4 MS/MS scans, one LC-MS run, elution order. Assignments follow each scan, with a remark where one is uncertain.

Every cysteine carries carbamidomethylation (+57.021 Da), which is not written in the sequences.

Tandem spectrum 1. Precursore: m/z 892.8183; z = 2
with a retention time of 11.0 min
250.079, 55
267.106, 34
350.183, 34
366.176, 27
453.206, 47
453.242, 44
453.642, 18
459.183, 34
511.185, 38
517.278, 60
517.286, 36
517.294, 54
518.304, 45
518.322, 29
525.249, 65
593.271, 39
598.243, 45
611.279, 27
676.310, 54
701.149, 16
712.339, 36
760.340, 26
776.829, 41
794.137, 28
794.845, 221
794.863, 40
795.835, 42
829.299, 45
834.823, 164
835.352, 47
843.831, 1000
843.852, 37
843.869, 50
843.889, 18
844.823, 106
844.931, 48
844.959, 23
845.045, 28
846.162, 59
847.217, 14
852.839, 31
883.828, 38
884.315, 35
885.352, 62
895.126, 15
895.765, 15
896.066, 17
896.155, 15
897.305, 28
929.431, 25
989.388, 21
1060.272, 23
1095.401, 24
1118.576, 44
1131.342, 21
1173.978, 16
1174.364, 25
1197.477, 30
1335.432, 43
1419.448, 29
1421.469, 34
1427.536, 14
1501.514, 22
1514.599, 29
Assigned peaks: -
Peptide call: no peptide assigned

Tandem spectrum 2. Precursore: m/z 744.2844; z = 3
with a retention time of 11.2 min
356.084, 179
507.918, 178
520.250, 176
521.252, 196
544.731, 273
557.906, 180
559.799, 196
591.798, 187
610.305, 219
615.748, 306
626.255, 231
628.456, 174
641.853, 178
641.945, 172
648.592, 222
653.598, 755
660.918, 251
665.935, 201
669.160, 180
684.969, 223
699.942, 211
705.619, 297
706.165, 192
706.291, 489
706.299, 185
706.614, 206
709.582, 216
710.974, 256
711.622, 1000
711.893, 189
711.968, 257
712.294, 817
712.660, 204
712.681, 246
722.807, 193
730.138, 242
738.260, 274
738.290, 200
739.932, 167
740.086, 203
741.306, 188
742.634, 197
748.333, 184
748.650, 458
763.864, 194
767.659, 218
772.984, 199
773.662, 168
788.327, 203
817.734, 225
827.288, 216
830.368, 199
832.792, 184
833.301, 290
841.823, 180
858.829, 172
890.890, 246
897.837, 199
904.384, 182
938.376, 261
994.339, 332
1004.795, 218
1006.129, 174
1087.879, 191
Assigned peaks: -
Peptide call: unassigned

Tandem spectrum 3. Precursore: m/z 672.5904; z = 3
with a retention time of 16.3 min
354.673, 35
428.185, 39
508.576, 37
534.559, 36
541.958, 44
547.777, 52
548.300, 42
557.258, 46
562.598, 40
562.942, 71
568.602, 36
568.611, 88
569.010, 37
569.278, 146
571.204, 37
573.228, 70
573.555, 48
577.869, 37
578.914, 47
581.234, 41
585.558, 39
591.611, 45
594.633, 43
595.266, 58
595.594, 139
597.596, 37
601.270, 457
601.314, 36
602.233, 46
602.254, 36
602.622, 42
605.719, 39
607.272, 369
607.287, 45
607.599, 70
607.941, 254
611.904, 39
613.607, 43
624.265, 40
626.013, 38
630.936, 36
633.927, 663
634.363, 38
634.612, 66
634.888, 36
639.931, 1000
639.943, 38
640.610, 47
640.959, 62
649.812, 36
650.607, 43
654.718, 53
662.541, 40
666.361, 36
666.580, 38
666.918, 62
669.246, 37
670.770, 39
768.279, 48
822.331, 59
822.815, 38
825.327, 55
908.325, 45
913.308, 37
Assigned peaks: -
Peptide call: unidentified

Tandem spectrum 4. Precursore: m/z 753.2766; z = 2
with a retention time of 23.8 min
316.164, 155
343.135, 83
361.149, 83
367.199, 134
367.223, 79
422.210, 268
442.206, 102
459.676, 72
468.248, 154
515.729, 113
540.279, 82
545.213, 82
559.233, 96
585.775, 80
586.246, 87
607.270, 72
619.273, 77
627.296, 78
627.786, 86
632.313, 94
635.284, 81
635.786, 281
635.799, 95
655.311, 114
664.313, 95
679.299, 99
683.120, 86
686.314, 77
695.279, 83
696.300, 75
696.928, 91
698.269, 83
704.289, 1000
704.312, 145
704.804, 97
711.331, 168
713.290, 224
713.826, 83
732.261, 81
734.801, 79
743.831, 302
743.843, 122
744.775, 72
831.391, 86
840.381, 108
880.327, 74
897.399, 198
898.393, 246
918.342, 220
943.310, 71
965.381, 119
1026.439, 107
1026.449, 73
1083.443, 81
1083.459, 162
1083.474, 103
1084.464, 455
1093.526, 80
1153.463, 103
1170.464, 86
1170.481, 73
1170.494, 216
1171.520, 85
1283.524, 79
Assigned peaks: -
Peptide call: no reliable match

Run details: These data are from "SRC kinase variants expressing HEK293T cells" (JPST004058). Organism: Homo sapiens. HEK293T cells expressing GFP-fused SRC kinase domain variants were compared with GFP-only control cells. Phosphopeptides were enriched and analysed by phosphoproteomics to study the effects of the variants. Conditions of this sample: strain: HEK293T; material: cell lysate; extract: TiO2 phosphopeptide enrichment. The protease used was trypsin.